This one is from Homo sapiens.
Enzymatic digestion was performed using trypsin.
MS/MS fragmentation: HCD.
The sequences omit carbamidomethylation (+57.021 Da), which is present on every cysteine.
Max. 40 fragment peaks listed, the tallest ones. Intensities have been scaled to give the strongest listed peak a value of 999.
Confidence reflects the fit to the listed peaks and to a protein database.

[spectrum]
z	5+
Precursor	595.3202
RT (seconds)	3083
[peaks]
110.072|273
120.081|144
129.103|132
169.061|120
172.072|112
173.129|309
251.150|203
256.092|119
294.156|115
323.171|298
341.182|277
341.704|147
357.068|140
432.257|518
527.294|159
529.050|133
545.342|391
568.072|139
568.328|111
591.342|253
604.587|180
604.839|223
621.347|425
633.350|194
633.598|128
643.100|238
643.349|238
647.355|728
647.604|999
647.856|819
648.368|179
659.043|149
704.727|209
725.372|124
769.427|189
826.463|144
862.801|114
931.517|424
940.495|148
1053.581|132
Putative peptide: EGSLGNFGVHLPNLDQLKLNGSHLGSLR (90%)
Modifications: none
Formula: C130H210N40O40
Precursor error: +0.6 ppm
Protein match: Leucine-rich repeat-containing protein 56 (LRRC56, Q8IYG6)
Position in protein: 82-109
Neutral mass: 2971.565 Da
Order not shown by the fragments: E1-L4, G5-V9, P12-L17, N20-G21, G25-R28
Fragment matches: 432.26 (y4); 545.34 (y5); 341.70 (y6++); 769.43 (y7); 940.50 (y9); 1053.58 (y10); 527.29 (y10++); 591.34 (y11++); 931.52 (y17++); 621.35 (y17+++); 659.04 (y18+++); 704.73 (y19+++); 862.80 (y24+++); 169.06 (b2-H2O); 256.09 (b3-H2O); 172.07 (int(GN)); 251.15 (int(HL)); 294.16 (int(GVH)); 110.07 (imm. H); 120.08 (imm. F)